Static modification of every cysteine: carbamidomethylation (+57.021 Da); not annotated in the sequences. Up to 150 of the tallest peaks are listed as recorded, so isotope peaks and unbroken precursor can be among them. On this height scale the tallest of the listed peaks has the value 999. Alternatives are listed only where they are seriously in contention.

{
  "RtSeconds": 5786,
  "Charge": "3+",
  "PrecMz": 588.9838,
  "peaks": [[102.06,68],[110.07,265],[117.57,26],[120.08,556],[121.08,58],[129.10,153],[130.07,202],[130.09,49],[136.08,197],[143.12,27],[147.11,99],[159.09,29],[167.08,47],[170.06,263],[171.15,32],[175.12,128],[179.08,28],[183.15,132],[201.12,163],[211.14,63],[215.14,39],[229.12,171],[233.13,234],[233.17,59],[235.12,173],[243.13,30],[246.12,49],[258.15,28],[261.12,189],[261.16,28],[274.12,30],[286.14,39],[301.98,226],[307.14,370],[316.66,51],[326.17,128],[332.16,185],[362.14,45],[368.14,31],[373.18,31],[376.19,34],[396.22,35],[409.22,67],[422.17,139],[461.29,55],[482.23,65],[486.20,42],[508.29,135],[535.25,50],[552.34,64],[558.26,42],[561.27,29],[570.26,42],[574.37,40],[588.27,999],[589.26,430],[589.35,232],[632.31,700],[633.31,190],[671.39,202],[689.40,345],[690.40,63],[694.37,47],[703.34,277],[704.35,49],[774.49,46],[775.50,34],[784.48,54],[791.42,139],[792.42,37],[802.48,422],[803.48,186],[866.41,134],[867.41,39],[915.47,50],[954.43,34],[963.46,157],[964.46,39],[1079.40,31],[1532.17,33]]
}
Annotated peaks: [(110.07, "immonium H"), (129.10, "y1-H2O"), (130.09, "y1-NH3"), (136.08, "immonium Y"), (147.11, "y1"), (183.15, "internal PL-CO"), (201.12, "internal LD-CO"), (211.14, "internal PL"), (229.12, "internal LD"), (233.13, "internal PY-CO"), (235.12, "b2"), (261.12, "internal PY"), (307.14, "y2"), (316.66, "y5^2"), (326.17, "internal DLP"), (332.16, "internal PYA"), (422.17, "y3"), (461.29, "b4"), (482.23, "y8^2"), (486.20, "internal PLDC"), (535.25, "y4"), (552.34, "internal PLILD"), (574.37, "b5"), (632.31, "y5"), (633.31, "y5 isotope"), (671.39, "b6-H2O"), (689.40, "b6"), (703.34, "y6"), (704.35, "y6 isotope"), (774.49, "a7"), (775.50, "a7 isotope"), (784.48, "b7-H2O"), (802.48, "b7"), (803.48, "b7 isotope"), (866.41, "y7"), (867.41, "y7 isotope"), (963.46, "y8"), (964.46, "y8 isotope")]
Proposed peptides:
  HPLILDLPYAPLDCK: almost certain
Chemical formula: C82H129N19O22S
Precursor mass error: +0.9 ppm
Precursor neutral mass: 1763.930 Da

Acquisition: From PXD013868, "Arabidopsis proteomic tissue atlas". Species of origin: Arabidopsis thaliana. Sample details: strain: Columbia-0; genotype: wild type. Proteins were cut into peptides with trypsin. Tandem mass spectra were obtained on Q Exactive HF by means of HCD fragmentation.